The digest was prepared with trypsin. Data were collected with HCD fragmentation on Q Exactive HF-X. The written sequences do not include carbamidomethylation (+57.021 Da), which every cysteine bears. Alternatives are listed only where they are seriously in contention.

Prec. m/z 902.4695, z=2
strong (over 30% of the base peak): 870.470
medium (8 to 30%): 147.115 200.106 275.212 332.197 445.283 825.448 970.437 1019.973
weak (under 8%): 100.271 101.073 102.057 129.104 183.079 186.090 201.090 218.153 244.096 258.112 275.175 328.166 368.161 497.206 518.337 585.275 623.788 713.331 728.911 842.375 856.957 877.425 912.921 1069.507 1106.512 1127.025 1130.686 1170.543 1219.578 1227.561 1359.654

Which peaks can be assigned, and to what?
147.12	y1 +K
218.15	y2 +A
275.18	y3 +G
332.20	y4 +G
445.28	y5 +I
1130.69	y11
728.91	y14^2 +NPD
623.79	b11^2
1359.65	b12 +I
129.10	y1-H2O
870.47	prec-CH4SO^2
186.09	int. GGA
102.06	imm(E)

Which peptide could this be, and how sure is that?
AM[Oxidation]ENPDRPFTAIIGGAK - firm
Probably co-isolated: AQQGAEGAEAGDANSDVVDAEFEEINDDEDKDKK [z=4] - b2 200.11, y2 275.21, b3 328.17, y4 518.34, b6 585.28, b8 713.33, b9 842.38, b11 970.44, y9 1106.51